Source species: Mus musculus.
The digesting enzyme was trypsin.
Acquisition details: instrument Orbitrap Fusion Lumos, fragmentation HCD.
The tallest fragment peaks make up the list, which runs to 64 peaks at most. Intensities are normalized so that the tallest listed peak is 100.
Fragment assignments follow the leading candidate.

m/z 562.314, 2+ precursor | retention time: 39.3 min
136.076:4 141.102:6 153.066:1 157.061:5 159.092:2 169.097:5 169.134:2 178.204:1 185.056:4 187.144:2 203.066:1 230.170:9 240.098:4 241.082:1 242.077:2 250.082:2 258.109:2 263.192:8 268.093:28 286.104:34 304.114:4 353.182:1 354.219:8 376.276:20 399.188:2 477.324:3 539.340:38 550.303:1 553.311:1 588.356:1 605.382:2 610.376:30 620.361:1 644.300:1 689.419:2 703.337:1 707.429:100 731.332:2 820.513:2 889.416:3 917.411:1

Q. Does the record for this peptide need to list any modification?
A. Yes. Modification list: a TMT 6/10/11-plex tag on K8.

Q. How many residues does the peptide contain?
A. It has 8 residues.

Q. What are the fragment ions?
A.
mz,ion
136.076,Imm-Y
141.102,internal PA-CO
169.097,internal PA
185.056,b(2)-H2O
203.066,b(2)
230.170,intact tag
286.104,b(3)-H2O
304.114,b(3)
354.219,y(4)^2
376.276,y(1)
399.188,b(4)-H2O
539.340,y(2)
553.311,precursor-H2O^2
610.376,y(3)
689.419,y(4)-H2O
707.429,y(4)
820.513,y(5)

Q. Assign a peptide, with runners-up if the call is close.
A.
1) DSTLPAYK(tmt) - 0.99

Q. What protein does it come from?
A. Large ribosomal subunit protein uL3m (Mrpl3, Q99N95), residues 301 to 308.

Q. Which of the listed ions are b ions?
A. b2 and b3.